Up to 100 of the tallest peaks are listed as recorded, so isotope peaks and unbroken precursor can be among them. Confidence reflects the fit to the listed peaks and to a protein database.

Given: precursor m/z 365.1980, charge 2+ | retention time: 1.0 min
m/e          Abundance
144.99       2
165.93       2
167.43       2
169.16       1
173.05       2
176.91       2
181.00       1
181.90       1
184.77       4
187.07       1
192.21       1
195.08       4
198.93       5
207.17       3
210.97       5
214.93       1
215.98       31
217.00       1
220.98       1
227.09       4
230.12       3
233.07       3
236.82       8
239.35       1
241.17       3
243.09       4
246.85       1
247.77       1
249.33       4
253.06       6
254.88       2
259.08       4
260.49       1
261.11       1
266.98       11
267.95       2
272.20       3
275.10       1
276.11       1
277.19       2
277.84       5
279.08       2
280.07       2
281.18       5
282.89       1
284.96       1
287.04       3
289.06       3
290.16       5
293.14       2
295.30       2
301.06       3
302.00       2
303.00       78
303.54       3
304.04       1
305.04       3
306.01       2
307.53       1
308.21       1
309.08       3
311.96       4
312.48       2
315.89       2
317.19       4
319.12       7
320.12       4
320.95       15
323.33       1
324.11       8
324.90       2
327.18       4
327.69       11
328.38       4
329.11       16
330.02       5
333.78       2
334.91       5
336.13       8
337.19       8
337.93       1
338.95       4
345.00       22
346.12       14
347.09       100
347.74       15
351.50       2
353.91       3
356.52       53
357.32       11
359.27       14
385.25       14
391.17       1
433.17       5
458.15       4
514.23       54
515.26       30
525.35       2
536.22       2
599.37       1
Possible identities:
1. SGALERP (favoured)
Peak assignments: y(2)+ 272.20; y(4)+ 514.23; b(3)+ 215.98; b(4)+ 329.11; b(5)+ 458.15; p-H2O++ 356.52

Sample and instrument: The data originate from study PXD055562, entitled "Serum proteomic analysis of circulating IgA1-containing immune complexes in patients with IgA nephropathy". The sample analysed here came from Homo sapiens. The sample: material: blood serum; extract: polymeric IgA1 fraction. Peptides were generated by digestion with trypsin. Instrument: LTQ Orbitrap Velos. Expect fragment mass errors of up to 0.5 m/z.